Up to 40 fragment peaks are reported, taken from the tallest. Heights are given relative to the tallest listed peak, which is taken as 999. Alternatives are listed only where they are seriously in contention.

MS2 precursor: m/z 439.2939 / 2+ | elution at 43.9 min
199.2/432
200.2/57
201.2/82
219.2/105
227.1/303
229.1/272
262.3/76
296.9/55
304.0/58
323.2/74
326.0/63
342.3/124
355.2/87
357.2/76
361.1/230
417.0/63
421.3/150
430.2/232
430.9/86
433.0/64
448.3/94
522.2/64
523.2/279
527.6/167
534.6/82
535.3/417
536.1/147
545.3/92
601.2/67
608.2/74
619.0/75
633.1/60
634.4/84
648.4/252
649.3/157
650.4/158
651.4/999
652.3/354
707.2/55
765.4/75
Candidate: LLQSLGLK[+6.0201] [30%]
Observed mass: 876.573 Da
Explained peaks: y3 +GLK[+6.0201] at 323.2 | y5 +SL at 523.2 | y5 2+ at 262.3 | y6 +Q at 651.4 | b2 +LL at 227.1 | b3 +Q at 355.2 | y6-NH3 at 634.4 | a2 at 199.2 | precursor-H2O 2+ at 430.2 | y6 M+1 at 652.3

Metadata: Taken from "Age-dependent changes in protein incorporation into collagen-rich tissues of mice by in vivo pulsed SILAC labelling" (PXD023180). Origin (species): Mus musculus. Experimental condition: treatment: pulsed SILAC heavy lysine diet. Protein digestion was performed with trypsin. The peptide ions were fragmented by CID. Fragments were measured at unit resolution, so match them within 0.5 m/z.